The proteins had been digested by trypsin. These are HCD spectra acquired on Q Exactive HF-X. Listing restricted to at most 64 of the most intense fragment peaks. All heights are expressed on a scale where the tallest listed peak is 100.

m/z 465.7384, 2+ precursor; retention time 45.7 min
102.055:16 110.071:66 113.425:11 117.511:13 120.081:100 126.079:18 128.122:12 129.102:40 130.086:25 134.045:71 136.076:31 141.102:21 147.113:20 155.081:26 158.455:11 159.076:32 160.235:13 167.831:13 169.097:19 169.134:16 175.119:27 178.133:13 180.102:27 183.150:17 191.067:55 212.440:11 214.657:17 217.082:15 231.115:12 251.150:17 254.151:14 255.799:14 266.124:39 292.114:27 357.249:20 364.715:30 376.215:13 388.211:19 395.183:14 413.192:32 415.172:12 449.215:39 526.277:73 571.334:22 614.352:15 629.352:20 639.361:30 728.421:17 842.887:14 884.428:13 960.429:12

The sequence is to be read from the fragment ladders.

Converting the precursor at m/z 465.7384 (2+) to neutral mass gives 929.462 Da.

y ladder, read from the C-terminal end, beginning with water plus a proton (19.018):
y1 134.045: +115.027 = D
y2 191.067: +57.022 = G
y3 292.114: +101.047 = T
From the last y ion up to MH+: 638.36 = an unresolved gap

Series: b; read from: N-terminus; start: a proton (1.007):
b2 266.124: +265.117 = tentatively H + Q, order unknown
b3 413.192: +147.068 = F
b4 526.277: +113.085 = L/I
b5 639.361: +113.084 = L/I
Beyond the last b ion, up to the whole peptide (MH+, less water): 273.10 = tentatively C(+57.02) + L/I, or S + W, order unknown

Combined: {265.117}FLLTGD. These steps give only the mass of each gap. L is written for L/I.

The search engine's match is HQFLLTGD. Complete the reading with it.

265.117: HQ, 265.117 by calculation
The whole peptide comes to 929.461 Da, against 929.462 measured.

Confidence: 99%
Explained peaks:
imm(F) 120.081
b4 526.277
y1 134.045
imm(H) 110.071
y2 191.067
b2 266.124
b3 413.192
b5 639.361
y3 292.114
b3-H2O 395.183